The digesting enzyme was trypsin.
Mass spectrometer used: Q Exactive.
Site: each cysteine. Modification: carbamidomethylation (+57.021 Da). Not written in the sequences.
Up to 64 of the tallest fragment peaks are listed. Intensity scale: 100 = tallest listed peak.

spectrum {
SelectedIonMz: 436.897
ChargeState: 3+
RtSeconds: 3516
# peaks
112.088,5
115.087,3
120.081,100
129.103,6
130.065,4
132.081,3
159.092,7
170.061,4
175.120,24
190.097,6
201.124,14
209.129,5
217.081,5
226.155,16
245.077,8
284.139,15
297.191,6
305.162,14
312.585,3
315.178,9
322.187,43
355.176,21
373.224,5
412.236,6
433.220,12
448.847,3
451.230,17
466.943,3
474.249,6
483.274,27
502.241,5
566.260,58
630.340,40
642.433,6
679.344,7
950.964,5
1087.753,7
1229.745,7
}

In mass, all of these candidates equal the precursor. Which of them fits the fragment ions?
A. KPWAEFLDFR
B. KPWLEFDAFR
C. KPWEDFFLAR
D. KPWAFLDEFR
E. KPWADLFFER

KPWAFLDEFR (D).

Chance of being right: 0.99
Explained peaks: y1 = 175.120 | y2 = 322.187 | y3 = 451.230 | y4 = 566.260 | y5 = 679.344 | b2 = 226.155 | b3 = 412.236 | b4 = 483.274 | b5 = 630.340 | y2-NH3 = 305.162 | y3-H2O = 433.220 | b2-NH3 = 209.129 | internal DE-CO = 217.081 | internal DE = 245.077 | internal PW = 284.139 | internal PWA = 355.176 | Imm-R-NH3 = 112.088 | Imm-F = 120.081 | Imm-W = 159.092